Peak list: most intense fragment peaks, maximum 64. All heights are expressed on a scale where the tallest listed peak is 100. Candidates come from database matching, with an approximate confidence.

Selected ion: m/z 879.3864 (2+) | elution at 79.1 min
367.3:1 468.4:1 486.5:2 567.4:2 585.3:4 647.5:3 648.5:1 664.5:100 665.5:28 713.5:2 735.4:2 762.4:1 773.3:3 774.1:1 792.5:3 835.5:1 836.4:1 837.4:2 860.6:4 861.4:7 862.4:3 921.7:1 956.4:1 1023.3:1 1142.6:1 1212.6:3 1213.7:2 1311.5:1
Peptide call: DMTVVC(cam)MEGPQFSTR
Estimated probability: 90%
Modifications: carbamidomethylation on C6
Chemical formula: C72H116N20O25S3
Intensity explained: 8%
Cleavages seen: 4 of 14
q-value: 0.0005
Protein match: S-methyl-5'-thioadenosine phosphorylase (MEU1, Q07938)
Residues: 200-214
Residues the ladder does not order: D1-V5, C6-M7, P10-R15
Matched peaks: y11-H2O++ (647.5), y6 (735.4), y7 (792.5), b7 (837.4), y10 (1212.6), y10 isotope (1213.7)

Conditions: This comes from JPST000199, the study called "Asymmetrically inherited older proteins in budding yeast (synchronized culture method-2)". This one is from Saccharomyces cerevisiae. Digestion was done with trypsin. The experiment used LTQ Orbitrap as its mass spectrometer. Fragment tolerance: 0.5 m/z.